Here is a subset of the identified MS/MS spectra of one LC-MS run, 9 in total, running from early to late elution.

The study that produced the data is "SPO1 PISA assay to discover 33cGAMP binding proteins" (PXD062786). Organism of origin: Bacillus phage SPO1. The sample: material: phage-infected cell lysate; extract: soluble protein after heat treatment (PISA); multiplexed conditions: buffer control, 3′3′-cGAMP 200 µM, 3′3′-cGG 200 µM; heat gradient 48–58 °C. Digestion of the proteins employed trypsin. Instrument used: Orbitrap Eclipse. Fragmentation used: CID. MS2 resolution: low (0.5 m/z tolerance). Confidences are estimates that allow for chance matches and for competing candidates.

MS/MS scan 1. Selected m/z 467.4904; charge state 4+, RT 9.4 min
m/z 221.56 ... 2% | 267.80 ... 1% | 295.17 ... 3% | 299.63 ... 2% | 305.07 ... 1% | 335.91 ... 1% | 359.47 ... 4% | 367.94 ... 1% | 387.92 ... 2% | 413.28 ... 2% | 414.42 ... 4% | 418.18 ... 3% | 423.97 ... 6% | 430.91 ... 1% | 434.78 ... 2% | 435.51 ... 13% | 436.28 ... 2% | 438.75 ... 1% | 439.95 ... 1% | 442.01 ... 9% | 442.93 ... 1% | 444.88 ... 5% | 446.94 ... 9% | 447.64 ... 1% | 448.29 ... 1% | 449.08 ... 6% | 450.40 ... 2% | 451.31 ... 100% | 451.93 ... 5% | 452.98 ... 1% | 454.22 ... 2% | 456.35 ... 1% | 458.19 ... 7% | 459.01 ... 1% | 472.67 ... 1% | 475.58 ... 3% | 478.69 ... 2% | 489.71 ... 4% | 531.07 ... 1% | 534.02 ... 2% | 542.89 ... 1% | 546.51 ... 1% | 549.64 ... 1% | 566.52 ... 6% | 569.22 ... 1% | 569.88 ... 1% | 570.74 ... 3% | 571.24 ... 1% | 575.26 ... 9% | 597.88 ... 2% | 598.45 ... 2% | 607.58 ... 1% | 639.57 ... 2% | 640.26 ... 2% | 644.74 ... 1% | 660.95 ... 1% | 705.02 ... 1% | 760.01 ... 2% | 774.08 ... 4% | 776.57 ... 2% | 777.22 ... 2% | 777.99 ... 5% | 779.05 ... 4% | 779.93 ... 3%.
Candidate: [TMTpro]-HM[Oxidation]EGNTAAHM[Oxidation]K[TMTpro] (98%)
Modifications: a TMTpro tag on the N-terminus, oxidation on M2, oxidation on M10 and a TMTpro tag on K11
Elemental formula: C65[13C]14H129N19[15N]4O24S2
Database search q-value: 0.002
Assigned peaks:
| m/z | ion |
|---|---|
| 442.01 | b1 |
| 442.93 | b1 M+1 |
| 451.31 | y1 |
| 489.71 | y6^2+ |
| 575.26 | y8^2+ |

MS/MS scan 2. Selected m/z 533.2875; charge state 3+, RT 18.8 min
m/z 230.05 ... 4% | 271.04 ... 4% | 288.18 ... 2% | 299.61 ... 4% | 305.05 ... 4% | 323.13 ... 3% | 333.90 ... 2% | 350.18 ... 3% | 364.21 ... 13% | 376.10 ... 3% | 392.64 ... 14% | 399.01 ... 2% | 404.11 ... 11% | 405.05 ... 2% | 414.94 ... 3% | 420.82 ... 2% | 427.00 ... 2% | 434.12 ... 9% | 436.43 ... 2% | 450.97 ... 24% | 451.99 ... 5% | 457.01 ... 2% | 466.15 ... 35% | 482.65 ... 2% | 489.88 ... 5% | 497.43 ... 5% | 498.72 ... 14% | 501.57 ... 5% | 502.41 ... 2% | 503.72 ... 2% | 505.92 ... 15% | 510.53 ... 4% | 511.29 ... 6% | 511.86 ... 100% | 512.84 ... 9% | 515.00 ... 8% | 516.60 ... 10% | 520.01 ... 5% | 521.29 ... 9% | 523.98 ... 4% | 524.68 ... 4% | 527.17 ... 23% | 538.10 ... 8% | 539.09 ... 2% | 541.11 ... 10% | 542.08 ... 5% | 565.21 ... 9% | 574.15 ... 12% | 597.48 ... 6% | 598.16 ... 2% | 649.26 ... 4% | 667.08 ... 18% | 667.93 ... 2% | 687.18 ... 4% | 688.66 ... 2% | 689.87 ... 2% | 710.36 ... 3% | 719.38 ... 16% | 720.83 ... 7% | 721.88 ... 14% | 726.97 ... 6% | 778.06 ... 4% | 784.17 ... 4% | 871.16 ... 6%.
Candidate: [TMTpro]-VHGEGM[Oxidation]ESK[TMTpro] (99%)
Modifications: a TMTpro tag on the N-terminus, oxidation on M6 and a TMTpro tag on K9
Elemental formula: C55[13C]14H114N14[15N]4O22S
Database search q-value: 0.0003
Assigned peaks:
| m/z | ion |
|---|---|
| 364.21 | b4^2+ |
| 376.10 | a1 |
| 392.64 | b5^2+ |
| 404.11 | b1 |
| 405.05 | b1 M+1 |
| 434.12 | y1-17 |
| 450.97 | y1 |
| 451.99 | y1 M+1 |
| 466.15 | b6^2+ |
| 527.17 | precursor-18^3+ |
| 538.10 | y2 |
| 539.09 | y2 M+1 |
| 541.11 | b2 |
| 542.08 | b2 M+1 |
| 565.21 | b8-18^2+ |
| 574.15 | b8^2+ |
| 598.16 | b3 |
| 667.08 | y3 |
| 667.93 | y3 M+1 |
| 784.17 | b5 |
| 871.16 | y5 |

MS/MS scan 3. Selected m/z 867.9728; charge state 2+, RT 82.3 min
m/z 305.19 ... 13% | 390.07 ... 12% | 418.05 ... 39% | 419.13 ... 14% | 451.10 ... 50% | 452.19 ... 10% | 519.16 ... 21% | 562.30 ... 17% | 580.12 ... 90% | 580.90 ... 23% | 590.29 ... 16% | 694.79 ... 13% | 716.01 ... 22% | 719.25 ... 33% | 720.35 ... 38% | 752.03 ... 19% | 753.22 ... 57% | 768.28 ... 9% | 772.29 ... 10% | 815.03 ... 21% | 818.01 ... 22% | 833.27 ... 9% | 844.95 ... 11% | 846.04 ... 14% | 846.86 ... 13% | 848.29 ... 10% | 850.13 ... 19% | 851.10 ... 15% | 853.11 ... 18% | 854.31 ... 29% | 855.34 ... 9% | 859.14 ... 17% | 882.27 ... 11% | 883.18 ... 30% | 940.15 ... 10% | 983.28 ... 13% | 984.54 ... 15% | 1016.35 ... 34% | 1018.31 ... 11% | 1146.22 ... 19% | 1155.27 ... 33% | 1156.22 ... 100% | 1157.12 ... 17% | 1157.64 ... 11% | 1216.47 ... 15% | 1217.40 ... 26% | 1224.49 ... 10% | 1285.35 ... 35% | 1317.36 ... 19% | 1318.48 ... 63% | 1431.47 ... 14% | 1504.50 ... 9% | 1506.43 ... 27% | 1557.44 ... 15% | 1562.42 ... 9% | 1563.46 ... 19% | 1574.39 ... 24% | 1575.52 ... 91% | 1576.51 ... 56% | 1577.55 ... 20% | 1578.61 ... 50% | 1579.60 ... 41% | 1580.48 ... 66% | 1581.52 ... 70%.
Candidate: [TMTpro]-LTAEYTGDEK[TMTpro] (99%)
Modifications: a TMTpro tag on the N-terminus and a TMTpro tag on K10
Elemental formula: C64[13C]14H125N13[15N]4O26
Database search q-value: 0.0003
Assigned peaks:
| m/z | ion |
|---|---|
| 390.07 | a1 |
| 418.05 | b1 |
| 419.13 | b1 M+1 |
| 451.10 | y1 |
| 452.19 | y1 M+1 |
| 519.16 | b2 |
| 562.30 | a3 or y2-18 |
| 580.12 | y2 |
| 590.29 | b3 |
| 719.25 | b4 |
| 854.31 | a5 |
| 882.27 | b5 |
| 983.28 | b6 |
| 1016.35 | y6 |
| 1155.27 | b8 |
| 1216.47 | y8 |
| 1317.36 | y9 |

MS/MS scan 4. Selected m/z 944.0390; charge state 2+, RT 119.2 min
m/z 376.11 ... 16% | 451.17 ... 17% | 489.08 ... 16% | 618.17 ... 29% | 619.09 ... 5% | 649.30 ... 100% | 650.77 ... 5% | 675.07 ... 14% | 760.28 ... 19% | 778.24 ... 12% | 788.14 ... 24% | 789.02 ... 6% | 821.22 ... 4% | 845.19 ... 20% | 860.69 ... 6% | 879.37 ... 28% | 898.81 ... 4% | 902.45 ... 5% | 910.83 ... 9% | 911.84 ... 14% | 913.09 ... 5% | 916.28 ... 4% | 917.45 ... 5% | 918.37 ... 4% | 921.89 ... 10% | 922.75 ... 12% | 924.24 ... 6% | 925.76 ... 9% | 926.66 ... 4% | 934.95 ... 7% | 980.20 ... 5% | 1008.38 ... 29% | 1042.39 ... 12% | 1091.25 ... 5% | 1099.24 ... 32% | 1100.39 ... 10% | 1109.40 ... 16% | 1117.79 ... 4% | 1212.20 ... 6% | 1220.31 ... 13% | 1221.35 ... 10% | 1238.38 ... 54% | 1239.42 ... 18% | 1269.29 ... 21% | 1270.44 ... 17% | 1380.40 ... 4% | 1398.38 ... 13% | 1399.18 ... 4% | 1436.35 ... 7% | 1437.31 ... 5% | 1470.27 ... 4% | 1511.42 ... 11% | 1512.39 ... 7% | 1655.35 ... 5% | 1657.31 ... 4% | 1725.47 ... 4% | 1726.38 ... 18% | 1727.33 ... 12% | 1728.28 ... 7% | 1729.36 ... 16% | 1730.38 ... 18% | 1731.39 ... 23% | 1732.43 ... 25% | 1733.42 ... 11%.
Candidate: [TMTpro]-ALEGLGYTEPTK[TMTpro] (99%)
Modifications: a TMTpro tag on the N-terminus and a TMTpro tag on K12
Elemental formula: C73[13C]14H141N15[15N]4O26
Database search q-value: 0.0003
Assigned peaks:
| m/z | ion |
|---|---|
| 376.11 | b1 |
| 451.17 | y1 |
| 489.08 | b2 |
| 618.17 | b3 |
| 619.09 | b3 M+1 |
| 649.30 | y3 |
| 675.07 | b4 |
| 760.28 | a5 or y4-18 |
| 778.24 | y4 |
| 788.14 | b5 |
| 789.02 | b5 M+1 |
| 845.19 | b6 |
| 879.37 | y5 |
| 934.95 | precursor-18^2+ |
| 1008.38 | b7 |
| 1042.39 | y6 |
| 1091.25 | b8-18 |
| 1099.24 | y7 |
| 1100.39 | y7 M+1 |
| 1109.40 | b8 |
| 1220.31 | b9-18 |
| 1221.35 | b9-18 M+1 |
| 1238.38 | b9 |
| 1239.42 | b9 M+1 |
| 1269.29 | y9 |
| 1270.44 | y9 M+1 |
| 1380.40 | y10-18 |
| 1398.38 | y10 |
| 1399.18 | y10 M+1 |
| 1436.35 | b11 |
| 1437.31 | b11 M+1 |
| 1511.42 | y11 |
| 1512.39 | y11 M+1 |

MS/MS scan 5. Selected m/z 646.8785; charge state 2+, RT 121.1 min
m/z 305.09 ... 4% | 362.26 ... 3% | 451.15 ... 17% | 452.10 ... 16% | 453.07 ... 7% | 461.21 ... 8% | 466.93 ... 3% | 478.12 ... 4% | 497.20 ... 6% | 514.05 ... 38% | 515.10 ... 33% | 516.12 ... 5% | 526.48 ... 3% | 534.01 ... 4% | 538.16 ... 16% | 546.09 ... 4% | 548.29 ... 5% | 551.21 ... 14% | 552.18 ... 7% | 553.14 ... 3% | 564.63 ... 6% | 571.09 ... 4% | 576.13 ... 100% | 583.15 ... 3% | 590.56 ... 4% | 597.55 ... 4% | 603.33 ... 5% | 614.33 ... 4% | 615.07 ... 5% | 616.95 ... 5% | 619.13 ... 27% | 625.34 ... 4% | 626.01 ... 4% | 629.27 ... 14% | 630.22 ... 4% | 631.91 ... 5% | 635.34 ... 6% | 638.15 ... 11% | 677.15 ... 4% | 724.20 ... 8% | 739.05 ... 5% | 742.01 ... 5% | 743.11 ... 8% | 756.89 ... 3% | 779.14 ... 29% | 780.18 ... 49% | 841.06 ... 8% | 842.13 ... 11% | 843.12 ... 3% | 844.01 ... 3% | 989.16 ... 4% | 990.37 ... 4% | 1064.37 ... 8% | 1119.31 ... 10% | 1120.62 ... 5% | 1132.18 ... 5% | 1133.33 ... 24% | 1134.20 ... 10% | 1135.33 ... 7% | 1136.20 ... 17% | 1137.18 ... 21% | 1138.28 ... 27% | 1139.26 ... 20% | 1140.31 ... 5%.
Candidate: [TMTpro]-FVVEPLER (90%)
Modifications: a TMTpro tag on the N-terminus
Elemental formula: C54[13C]7H98N12[15N]2O16
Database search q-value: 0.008
Assigned peaks:
| m/z | ion |
|---|---|
| 514.05 | y4 |
| 551.21 | b2 |
| 626.01 | y5-17 |
| 724.20 | y6-18 |
| 779.14 | b4 |

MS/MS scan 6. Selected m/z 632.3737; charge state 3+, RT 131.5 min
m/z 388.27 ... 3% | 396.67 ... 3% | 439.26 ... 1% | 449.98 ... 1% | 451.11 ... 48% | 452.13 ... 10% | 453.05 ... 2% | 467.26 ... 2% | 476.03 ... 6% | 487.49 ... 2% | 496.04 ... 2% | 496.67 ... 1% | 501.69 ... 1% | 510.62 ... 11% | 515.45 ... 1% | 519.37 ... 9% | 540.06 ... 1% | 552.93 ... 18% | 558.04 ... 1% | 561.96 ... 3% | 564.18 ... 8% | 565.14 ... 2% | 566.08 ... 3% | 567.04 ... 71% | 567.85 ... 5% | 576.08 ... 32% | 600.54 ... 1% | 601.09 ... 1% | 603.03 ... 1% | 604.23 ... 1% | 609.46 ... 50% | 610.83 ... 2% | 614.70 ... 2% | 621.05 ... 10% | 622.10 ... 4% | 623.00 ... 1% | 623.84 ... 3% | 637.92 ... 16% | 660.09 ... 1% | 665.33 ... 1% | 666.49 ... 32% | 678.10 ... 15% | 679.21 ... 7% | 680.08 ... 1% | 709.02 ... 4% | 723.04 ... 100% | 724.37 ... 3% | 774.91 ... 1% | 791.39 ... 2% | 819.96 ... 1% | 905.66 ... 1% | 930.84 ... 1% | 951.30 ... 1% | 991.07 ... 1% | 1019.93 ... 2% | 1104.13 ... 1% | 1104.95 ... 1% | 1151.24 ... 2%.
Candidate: [TMTpro]-NEVQTDLIGGIK[TMTpro] (99%)
Modifications: a TMTpro tag on the N-terminus and a TMTpro tag on K12
Elemental formula: C71[13C]14H145N17[15N]4O26
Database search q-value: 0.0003
Assigned peaks:
| m/z | ion |
|---|---|
| 451.11 | y1 |
| 452.13 | y1 M+1 |
| 496.04 | b6^2+ |
| 510.62 | y7^2+ |
| 552.93 | b7^2+ |
| 564.18 | y2 |
| 565.14 | y2 M+1 |
| 609.46 | b8^2+ |
| 621.05 | y3 |
| 622.10 | y3 M+1 |
| 637.92 | b9^2+ |
| 666.49 | b10^2+ |
| 678.10 | y4 |
| 679.21 | y4 M+1 |
| 723.04 | b11^2+ |

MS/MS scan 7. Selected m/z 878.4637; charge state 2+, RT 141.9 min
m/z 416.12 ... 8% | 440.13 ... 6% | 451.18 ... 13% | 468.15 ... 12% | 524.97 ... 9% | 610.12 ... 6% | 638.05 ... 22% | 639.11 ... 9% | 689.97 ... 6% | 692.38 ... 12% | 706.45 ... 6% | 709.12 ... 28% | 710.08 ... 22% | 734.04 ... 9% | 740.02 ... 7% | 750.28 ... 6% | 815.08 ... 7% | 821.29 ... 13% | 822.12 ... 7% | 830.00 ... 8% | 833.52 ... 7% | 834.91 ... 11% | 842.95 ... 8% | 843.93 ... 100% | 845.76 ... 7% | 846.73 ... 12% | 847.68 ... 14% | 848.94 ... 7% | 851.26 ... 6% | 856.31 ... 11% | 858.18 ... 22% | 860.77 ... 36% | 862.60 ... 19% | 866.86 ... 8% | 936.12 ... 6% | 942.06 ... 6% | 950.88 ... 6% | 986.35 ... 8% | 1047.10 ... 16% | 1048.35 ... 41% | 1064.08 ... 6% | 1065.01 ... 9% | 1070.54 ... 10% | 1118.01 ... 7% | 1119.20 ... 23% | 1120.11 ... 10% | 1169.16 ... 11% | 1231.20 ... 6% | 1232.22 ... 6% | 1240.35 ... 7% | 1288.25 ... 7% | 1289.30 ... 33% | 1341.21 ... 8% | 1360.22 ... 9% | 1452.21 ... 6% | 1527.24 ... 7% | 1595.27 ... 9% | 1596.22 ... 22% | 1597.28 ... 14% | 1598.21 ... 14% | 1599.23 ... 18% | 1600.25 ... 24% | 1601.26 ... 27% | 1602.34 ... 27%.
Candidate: [TMTpro]-YGLAPEEFEAAVR (90%)
Modifications: a TMTpro tag on the N-terminus
Elemental formula: C74[13C]7H123N17[15N]2O24
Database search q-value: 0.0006
Assigned peaks:
| m/z | ion |
|---|---|
| 416.12 | y4 |
| 440.13 | a1 |
| 468.15 | b1 |
| 524.97 | b2 |
| 610.12 | a3 |
| 638.05 | b3 |
| 639.11 | b3 M+1 |
| 692.38 | y6 |
| 709.12 | b4 |
| 821.29 | y7 |
| 822.12 | y7 M+1 |
| 1047.10 | y9 |

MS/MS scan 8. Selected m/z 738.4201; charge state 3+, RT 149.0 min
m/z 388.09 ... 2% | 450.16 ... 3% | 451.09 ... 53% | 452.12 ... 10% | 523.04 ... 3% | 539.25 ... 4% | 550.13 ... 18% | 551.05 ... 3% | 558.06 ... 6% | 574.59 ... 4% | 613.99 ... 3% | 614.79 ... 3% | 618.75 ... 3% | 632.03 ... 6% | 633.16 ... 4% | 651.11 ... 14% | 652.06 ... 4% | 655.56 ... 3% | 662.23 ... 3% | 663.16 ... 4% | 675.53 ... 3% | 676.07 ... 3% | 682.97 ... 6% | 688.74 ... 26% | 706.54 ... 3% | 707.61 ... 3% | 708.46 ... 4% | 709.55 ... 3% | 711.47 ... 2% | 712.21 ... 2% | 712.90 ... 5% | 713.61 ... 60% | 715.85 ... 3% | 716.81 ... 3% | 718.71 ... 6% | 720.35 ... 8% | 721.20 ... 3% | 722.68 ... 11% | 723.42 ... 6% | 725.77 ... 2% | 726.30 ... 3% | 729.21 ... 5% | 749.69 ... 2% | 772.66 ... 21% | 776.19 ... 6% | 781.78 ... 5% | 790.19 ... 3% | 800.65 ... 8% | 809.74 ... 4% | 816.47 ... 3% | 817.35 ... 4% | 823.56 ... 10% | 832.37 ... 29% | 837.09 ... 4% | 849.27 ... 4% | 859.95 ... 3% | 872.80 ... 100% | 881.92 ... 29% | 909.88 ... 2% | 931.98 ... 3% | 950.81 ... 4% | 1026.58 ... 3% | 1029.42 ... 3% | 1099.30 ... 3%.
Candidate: [TMTpro]-VSESAGEIADISVTVK[TMTpro] (90%)
Modifications: a TMTpro tag on the N-terminus and a TMTpro tag on K16
Elemental formula: C84[13C]14H167N19[15N]4O33
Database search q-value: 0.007
Assigned peaks:
| m/z | ion |
|---|---|
| 451.09 | y1 |
| 452.12 | y1 M+1 |
| 550.13 | y2 |
| 551.05 | y2 M+1 |
| 651.11 | y3 |
| 652.06 | y3 M+1 |
| 688.74 | b11^2+ |
| 772.66 | b13-18^2+ |
| 823.56 | b14-18^2+ |
| 832.37 | b14^2+ |
| 872.80 | b15-18^2+ |
| 881.92 | b15^2+ |

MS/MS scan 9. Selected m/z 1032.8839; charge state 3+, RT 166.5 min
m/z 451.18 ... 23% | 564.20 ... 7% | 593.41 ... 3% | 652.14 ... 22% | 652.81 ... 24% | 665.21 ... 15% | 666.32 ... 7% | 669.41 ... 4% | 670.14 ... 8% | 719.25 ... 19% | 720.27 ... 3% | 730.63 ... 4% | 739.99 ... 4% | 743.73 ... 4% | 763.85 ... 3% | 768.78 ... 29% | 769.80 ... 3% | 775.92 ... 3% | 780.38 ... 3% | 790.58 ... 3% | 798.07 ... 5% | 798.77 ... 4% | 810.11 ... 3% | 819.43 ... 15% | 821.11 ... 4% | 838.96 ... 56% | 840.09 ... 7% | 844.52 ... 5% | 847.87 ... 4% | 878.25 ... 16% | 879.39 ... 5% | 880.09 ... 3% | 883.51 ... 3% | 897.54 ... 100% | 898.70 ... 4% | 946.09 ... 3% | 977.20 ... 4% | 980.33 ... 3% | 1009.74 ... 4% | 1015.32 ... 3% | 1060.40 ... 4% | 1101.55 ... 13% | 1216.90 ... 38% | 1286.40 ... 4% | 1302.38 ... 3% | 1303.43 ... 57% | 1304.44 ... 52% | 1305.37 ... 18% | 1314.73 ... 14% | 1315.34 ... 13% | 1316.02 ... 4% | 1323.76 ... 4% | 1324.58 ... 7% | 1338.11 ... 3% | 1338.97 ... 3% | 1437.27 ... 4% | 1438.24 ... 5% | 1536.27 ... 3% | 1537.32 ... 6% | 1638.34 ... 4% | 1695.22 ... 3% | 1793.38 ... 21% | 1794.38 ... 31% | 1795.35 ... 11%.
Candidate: [TMTpro]-AYYDDENYVVTGVPQTVNVTIK[TMTpro] (99%)
Modifications: a TMTpro tag on the N-terminus and a TMTpro tag on K22
Elemental formula: C128[13C]14H220N28[15N]4O44
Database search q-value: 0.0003
Assigned peaks:
| m/z | ion |
|---|---|
| 451.18 | y1 |
| 564.20 | y2 |
| 652.81 | y9^2+ |
| 665.21 | y3 |
| 666.32 | y3 M+1 |
| 719.25 | b9^2+ |
| 768.78 | b10^2+ |
| 810.11 | b11-18^2+ |
| 819.43 | b11^2+ |
| 838.96 | b12-18^2+ |
| 847.87 | b12^2+ |
| 878.25 | y5 |
| 879.39 | y5 M+1 |
| 880.09 | y14^2+ |
| 897.54 | b13^2+ |
| 977.20 | y6 |
| 1216.90 | b19^2+ |
| 1303.43 | y9 |
| 1304.44 | y9 M+1 |
| 1314.73 | b21-18^2+ |
| 1437.27 | b9 |
| 1793.38 | b13 |